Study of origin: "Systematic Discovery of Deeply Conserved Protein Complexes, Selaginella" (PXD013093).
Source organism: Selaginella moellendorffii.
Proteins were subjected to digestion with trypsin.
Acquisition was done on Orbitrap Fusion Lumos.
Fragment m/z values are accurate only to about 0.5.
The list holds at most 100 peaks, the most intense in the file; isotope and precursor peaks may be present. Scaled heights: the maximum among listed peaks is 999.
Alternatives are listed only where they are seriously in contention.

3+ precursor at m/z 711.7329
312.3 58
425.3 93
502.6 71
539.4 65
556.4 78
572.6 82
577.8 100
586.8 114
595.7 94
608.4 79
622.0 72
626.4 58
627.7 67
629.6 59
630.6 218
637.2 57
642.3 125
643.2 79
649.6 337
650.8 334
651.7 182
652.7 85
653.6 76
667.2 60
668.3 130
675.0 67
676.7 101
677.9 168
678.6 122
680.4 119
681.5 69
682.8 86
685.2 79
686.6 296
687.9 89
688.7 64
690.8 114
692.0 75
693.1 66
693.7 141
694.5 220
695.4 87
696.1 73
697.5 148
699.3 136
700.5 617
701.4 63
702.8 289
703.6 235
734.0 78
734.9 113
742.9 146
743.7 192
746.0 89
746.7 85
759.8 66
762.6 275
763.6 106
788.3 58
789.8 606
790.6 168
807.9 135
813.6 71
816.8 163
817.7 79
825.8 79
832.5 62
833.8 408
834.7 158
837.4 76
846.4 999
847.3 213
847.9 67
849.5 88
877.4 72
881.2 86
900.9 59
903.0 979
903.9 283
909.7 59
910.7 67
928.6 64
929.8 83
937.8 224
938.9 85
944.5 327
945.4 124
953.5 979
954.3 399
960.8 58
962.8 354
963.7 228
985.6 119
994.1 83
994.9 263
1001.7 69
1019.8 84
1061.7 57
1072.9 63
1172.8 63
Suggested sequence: NNTLISSVDKVEALFELLK - 99%
Elemental formula: C96H161N23O31
Theoretical neutral mass: 2132.1729 Da
Bonds covered: 15 of 18
Precursor neutral mass: 2132.177 Da
Order not shown by the fragments: T3-L4, V8-D9
Fragment annotation:
| m/z | ion |
|---|---|
| 312.3 | b3-H2O |
| 502.6 | y4 |
| 556.4 | b5 |
| 586.8 | b11++ or y10-H2O++ |
| 595.7 | y10++ |
| 649.6 | y5 |
| 686.6 | b13++ |
| 702.8 | y12++ |
| 746.0 | y13++ |
| 762.6 | y6 |
| 763.6 | y6 13C |
| 789.8 | y14++ |
| 816.8 | b15++ |
| 833.8 | y7 |
| 834.7 | y7 13C |
| 846.4 | y15++ |
| 881.2 | b16++ |
| 937.8 | b17++ |
| 944.5 | b9 |
| 945.4 | b9 13C |
| 953.5 | y17++ |
| 962.8 | y8 |
| 963.7 | y8 13C |
| 994.1 | b18++ |
| 1061.7 | y9 |
| 1072.9 | b10 |